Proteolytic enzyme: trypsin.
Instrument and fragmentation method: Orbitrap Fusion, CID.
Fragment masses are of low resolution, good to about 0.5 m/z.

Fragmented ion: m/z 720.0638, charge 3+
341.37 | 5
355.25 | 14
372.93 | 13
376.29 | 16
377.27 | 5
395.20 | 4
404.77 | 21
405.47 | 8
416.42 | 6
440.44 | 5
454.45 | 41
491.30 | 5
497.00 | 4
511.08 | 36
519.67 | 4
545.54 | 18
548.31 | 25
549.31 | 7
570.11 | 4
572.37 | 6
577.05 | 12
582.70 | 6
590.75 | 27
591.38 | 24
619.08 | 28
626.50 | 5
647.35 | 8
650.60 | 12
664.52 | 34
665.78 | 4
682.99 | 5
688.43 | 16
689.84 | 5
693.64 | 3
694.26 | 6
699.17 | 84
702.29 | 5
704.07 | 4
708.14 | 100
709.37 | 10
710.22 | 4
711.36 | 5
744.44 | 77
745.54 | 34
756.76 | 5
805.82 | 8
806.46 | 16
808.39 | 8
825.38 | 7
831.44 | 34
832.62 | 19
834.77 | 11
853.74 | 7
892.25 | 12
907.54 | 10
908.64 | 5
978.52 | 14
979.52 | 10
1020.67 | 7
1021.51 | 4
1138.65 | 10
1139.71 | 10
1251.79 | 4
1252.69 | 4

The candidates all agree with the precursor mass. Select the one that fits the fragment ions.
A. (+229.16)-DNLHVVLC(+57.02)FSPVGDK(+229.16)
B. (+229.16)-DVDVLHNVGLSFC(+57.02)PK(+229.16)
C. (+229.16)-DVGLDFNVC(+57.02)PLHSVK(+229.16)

Candidate A.

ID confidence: very strong
Explained peaks: b4(2+) at 355.25, y5(2+) at 372.93, y1 at 376.29, y1 isotope at 377.27, b5(2+) at 404.77, y6(2+) at 416.42, b6(2+) at 454.45, y2 at 491.30, b7(2+) at 511.08, y3 at 548.31, y3 isotope at 549.31, b3 at 572.37, b8(2+) at 590.75, y9(2+) at 626.50, y4 at 647.35, b9(2+) at 664.52, b10(2+) at 708.14, y5 at 744.44, y5 isotope at 745.54, b12(2+) at 805.82, b5 at 808.39, y6 at 831.44, y6 isotope at 832.62, b13(2+) at 834.77, b14(2+) at 892.25, b6 at 907.54, b6 isotope at 908.64, y7 at 978.52, y7 isotope at 979.52, b7 at 1020.67, b7 isotope at 1021.51, y8 at 1138.65, y9 at 1251.79